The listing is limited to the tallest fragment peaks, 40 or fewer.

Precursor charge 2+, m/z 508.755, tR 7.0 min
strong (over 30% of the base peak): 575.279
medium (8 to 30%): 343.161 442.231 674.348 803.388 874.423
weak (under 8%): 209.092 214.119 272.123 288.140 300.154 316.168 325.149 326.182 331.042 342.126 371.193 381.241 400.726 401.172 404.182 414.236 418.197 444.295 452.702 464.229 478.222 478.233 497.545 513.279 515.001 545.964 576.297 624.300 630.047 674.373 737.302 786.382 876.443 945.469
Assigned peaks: y4 478.222, y5 +P 575.279, y5^2 288.140, y6 +V 674.348, y7 +E 803.388, y8 +A 874.423, y9 +A 945.469, b3 +AAA 214.119, b4 +E 343.161, b5 +V 442.231, y9-H2O^2 464.229, b4-H2O 325.149, a5 414.236, internal-AAE 272.123, internal-AEV 300.154, internal-AAEV 371.193
First choice: AAAEVPSRDT, probability 99%
Calculated monoisotopic mass: 1015.4934 Da
Intensity explained: 79%
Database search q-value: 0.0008
From protein: Chromogranin-A (Chga, P26339)

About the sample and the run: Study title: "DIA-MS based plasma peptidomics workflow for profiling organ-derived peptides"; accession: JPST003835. Sample species: Mus musculus. Recorded for this sample: material: pancreas; extract: endogenous peptide extract. The experiment did not involve protease digestion of the sample. The spectra were recorded on timsTOF HT.